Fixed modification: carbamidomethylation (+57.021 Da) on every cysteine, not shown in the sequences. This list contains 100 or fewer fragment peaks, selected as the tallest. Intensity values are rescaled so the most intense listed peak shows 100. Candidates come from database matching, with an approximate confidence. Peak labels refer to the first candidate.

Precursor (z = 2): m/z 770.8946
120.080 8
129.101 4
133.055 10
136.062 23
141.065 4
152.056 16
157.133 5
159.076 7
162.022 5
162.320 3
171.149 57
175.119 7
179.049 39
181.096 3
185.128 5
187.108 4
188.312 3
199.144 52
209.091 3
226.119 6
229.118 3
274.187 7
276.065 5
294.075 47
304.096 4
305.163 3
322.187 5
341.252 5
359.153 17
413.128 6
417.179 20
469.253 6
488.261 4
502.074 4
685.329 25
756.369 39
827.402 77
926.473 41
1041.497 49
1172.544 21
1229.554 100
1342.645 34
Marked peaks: y1 175.119 | y2 322.187 | y3 469.253 | y5 685.329 | y6 756.369 | y7 827.402 | y8 926.473 | y9 1041.497 | y10 1172.544 | y11 1229.554 | y12 1342.645 | b2 199.144 | y2-17 305.163 | a2 171.149 | internal AS-18 141.065 | internal AS 159.076 | internal GMD 304.096 | internal AASE 359.153 | internal IGMD 417.179 | imm F 120.080
Match: VVIGMDVAASEFFR
P(correct): 99%
Mods: none | Calculated mass: 1539.7755 Da | Matched intensity: 73% | Bonds covered: 11 of 13 | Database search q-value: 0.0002 | Protein: Alpha-enolase (ENO1, P06733) | Location: 240-253 | Observed mass: 1539.775 Da

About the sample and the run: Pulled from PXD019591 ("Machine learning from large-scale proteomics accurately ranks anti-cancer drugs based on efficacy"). The origin of the sample is Homo sapiens. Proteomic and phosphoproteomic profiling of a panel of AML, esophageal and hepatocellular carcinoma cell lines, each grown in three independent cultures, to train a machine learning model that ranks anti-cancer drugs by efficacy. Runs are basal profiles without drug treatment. Conditions of this sample: material: cancer cell line. For digestion, trypsin was used. Note that the instrument was Q Exactive Plus.